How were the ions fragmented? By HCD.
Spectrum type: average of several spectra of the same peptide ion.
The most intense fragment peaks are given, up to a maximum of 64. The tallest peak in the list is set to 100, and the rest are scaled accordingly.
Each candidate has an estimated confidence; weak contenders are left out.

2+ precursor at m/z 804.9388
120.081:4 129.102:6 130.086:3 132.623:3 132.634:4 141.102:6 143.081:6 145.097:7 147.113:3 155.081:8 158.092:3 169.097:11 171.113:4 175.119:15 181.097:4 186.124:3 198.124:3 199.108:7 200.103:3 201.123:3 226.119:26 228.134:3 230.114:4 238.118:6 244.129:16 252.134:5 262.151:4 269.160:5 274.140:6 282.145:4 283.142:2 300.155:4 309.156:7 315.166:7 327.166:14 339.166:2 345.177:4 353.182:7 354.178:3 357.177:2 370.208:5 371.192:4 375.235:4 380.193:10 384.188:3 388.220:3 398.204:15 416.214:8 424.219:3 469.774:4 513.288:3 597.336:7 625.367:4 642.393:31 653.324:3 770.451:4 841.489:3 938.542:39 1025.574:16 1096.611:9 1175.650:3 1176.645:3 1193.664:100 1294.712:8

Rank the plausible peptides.
AATATPASPAQPGLLSR
Estimated confidence: firm, 99%

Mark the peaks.
175.12 → y1
262.15 → y2
375.24 → y3
642.39 → y6
770.45 → y7
841.49 → y8
938.54 → y9
469.77 → y9++
1025.57 → y10
513.29 → y10++
1096.61 → y11
1193.66 → y12
597.34 → y12++
1294.71 → y13
143.08 → b2
244.13 → b3
315.17 → b4
416.21 → b5
158.09 → y1-NH3
625.37 → y6-NH3
1175.65 → y12-H2O
1176.65 → y12-NH3
226.12 → b3-H2O
398.20 → b5-H2O
653.32 → b8-H2O
388.22 → a5
141.10 → int. PA-CO
155.08 → int. PG
169.10 → int. PA
171.11 → int. GL
181.10 → int. TP-H2O
199.11 → int. TP
200.10 → int. AQ
201.12 → int. LS
274.14 → int. TAT
283.14 → int. QPG
327.17 → int. ASPA
345.18 → int. ATAT
353.18 → int. PASP
354.18 → int. AQPG
357.18 → int. TPAS
371.19 → int. TATP
384.19 → int. SPAQ
424.22 → int. PASPA